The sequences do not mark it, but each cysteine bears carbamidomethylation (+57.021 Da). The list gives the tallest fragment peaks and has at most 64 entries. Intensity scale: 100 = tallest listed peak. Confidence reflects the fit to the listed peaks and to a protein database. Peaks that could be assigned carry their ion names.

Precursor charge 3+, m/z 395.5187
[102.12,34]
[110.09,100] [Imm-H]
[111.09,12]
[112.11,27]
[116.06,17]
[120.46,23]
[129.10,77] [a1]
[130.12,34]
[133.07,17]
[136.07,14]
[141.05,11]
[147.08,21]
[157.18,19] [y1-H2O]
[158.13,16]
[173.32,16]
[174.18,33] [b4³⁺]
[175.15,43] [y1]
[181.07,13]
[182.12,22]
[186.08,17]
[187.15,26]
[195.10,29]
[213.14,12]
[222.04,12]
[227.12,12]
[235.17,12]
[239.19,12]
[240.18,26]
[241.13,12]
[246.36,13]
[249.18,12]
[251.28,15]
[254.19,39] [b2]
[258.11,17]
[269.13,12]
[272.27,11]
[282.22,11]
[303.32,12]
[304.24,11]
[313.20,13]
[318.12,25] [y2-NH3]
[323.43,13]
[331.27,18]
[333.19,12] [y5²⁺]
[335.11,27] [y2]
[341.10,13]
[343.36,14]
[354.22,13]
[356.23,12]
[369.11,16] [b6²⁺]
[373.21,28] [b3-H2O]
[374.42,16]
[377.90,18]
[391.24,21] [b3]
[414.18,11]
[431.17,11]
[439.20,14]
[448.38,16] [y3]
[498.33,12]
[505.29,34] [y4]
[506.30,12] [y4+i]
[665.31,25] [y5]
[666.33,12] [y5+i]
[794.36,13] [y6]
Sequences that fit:
1. RPHECGICR | firm
Mods: only the fixed ones
Molecular formula: C46H77N19O14S2
Monoisotopic mass: 1183.5339 Da
Share of listed intensity explained: 43%
Cleavages seen: 7 of 8
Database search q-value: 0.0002
From protein: Zinc finger E-box-binding homeobox 1 (Zeb1, Q64318)
Protein positions: 908-916
Order not fixed by the main ion series: R1-P2

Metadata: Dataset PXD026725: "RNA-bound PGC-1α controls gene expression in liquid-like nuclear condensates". Organism: Mus musculus. The protease used was trypsin. Fragment masses are of low resolution, good to about 0.5 m/z.